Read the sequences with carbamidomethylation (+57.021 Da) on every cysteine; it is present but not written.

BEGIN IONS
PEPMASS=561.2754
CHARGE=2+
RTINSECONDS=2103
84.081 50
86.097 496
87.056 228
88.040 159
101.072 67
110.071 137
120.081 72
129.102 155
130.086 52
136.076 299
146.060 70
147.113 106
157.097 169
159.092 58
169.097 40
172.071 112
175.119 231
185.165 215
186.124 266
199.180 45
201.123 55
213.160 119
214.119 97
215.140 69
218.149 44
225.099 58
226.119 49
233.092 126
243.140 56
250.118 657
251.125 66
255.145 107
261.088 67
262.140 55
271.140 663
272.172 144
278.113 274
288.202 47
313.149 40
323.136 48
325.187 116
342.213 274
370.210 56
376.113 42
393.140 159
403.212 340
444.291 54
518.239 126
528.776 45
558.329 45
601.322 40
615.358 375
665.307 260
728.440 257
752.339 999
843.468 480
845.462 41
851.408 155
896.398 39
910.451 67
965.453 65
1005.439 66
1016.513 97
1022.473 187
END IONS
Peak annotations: 175.12 y1, 272.17 y2, 403.21 y3, 518.24 y4, 665.31 y5, 752.34 y6, 851.41 y7, 965.45 y8, 1022.47 y9, 157.10 b2, 271.14 b3, 370.21 b4, 255.15 y2-NH3, 1005.44 y9-NH3, 129.10 a2, 342.21 a4, 87.06 immonium N, 88.04 immonium D, 120.08 immonium F
First choice: VGNVSFDMPR
Conf.: secure
Alternatives: n/a
Matched intensity: 43%
Cleavages seen: 9 of 9
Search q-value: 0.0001
Source protein: AAA+ ATPase domain-containing protein (PSYICH_LOCUS7359, A0A9P0CQK3)
Taxon: Psylliodes chrysocephalus
Order not fixed by the main ion series: none
Apparently also in the isolation window: NYDLGNGVLR (2+, m/z 560.79): 278.11 b2, 288.20 y2, 393.14 b3, 444.29 y4, 615.36 y6, 728.44 y7, 843.47 y8

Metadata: This one is from Psylliodes chrysocephalus. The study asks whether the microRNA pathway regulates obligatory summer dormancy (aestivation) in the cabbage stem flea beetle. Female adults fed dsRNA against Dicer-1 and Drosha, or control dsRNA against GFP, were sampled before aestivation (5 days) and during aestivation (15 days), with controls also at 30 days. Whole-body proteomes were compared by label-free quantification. Sample details: material: whole body, adult females (pool of 4). Enzyme used for proteolysis: trypsin. Which instrument and fragmentation? Q Exactive and HCD.